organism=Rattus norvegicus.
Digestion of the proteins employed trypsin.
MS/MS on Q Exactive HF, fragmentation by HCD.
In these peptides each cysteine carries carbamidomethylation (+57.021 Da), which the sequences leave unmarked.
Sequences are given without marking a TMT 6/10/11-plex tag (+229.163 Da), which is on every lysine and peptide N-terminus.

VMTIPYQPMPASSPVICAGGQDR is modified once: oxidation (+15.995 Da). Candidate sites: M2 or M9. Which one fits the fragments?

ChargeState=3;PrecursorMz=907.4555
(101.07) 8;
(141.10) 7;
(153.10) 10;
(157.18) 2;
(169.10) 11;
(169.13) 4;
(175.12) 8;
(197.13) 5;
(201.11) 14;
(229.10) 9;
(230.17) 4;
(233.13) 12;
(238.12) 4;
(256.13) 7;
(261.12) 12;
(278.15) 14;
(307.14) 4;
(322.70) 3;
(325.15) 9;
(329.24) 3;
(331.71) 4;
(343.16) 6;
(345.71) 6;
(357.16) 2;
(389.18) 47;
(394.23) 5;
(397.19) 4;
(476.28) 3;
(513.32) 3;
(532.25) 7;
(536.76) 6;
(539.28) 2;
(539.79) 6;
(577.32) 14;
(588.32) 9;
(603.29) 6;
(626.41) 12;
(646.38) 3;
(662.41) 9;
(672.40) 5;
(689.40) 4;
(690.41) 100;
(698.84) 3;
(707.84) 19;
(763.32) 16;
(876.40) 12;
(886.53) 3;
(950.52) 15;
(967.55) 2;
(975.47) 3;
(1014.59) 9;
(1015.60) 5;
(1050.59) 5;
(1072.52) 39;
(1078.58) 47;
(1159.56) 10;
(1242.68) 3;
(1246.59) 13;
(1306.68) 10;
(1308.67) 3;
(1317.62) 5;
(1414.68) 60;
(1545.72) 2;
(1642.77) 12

Putting the modification on M2 matches b4 at 690.41, b6 at 950.52 and b7 at 1078.58; putting it on M9 does not. Modified at M2: VM[Oxidation]TIPYQPMPASSPVICAGGQDR.

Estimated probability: 0.99
Ions assigned: b4 (690.41), y14 (1414.68), b7 (1078.58), internal PYQ (389.18), y10 (1072.52), y14++ (707.84), y7 (763.32), b6 (950.52), b3 (577.32), internal PM-CO (201.11), y12 (1246.59), y16 (1642.77), internal PY-CO (233.13), internal PY (261.12), b4-CH4SO (626.41), y8 (876.40), internal PA (169.10), b9 (1306.68), y11 (1159.56), internal PM (229.10), a4 (662.41), b7-CH4SO (1014.59), Q immonium (101.07), y1 (175.12), internal PA-CO (141.10), internal PAS (256.13), y5 (532.25), y6 (603.29), y10++ (536.76), internal PASS (343.16), b4-H2O (672.40), y13 (1317.62), a7 (1050.59), internal PV (197.13), y4++ (238.12), internal PMPA (397.19), whole tag (230.17), internal PV-CO (169.13), y9 (975.47), b2 (476.28), y14-H2O++ (698.84), b3-CH4SO (513.32), b9-CH4SO (1242.68), b1 (329.24), internal PASSPV (539.28), internal QPM (357.16), y15 (1545.72)